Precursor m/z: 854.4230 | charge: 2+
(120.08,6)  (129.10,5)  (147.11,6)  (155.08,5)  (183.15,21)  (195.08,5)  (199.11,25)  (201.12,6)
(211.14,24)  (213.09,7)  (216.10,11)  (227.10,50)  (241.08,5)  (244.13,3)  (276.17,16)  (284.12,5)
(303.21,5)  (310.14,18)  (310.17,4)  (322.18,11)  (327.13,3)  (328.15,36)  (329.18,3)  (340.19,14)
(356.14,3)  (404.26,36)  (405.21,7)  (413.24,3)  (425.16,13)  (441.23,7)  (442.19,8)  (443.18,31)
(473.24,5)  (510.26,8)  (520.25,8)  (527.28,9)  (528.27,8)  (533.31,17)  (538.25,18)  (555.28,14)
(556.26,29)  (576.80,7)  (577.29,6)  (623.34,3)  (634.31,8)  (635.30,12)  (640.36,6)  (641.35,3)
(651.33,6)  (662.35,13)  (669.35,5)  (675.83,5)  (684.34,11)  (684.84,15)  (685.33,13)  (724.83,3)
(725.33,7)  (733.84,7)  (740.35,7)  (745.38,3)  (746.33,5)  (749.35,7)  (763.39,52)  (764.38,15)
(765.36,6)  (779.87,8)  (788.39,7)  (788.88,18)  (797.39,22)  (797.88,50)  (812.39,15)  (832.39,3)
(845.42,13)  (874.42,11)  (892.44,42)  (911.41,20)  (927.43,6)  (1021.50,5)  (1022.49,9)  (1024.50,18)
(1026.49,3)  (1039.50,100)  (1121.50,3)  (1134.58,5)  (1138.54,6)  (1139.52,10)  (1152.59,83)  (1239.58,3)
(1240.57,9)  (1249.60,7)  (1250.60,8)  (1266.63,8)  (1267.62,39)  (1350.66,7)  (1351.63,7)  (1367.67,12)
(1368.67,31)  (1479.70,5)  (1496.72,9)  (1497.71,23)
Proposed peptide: LPETN(deam)LFETEETRK
Confidence: very strong, 99%
Modified residues: deamidation on N5
Calculated mass: 1706.8363 Da
Mass error: -2.8 ppm
Explained intensity: 70%
Bonds covered: 13 of 13
Taxon: Homo sapiens
Precursor neutral mass: 1706.831 Da
Explained peaks:
imm F	120.08
y1-H2O	129.10
y1	147.11
a2	183.15
PE-CO internal	199.11
b2	211.14
PE internal	227.10
y2	303.21
PET-H2O internal	310.14
b3-H2O	322.18
PET internal	328.15
b3	340.19
y3	404.26
a4	413.24
b4	441.23
PETN(deam) internal	443.18
y4	533.31
b5-H2O	538.25
b5	556.26
y9 2+	576.80
y10 2+	634.31
a6	641.35
b6-H2O	651.33
y5	662.35
b6	669.35
y11-H2O 2+	675.83
y11 2+	684.84
y12-H2O 2+	740.35
y6-H2O	745.38
y12 2+	749.35
y6	763.39
y13-H2O 2+	788.88
y13 2+	797.88
prec-H2O 2+	845.42
y7-H2O	874.42
y7	892.44
y8-H2O	1021.50
y8-NH3	1022.49
y8	1039.50
y9-H2O	1134.58
y9	1152.59
y10-H2O	1249.60
y10-NH3	1250.60
y10	1267.62
y11-H2O	1350.66
y11-NH3	1351.63
y11	1368.67
y12-H2O	1479.70
y12	1497.71

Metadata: Origin (species): Homo sapiens. Proteolytic enzyme: trypsin. MS2 fragmentation method: HCD.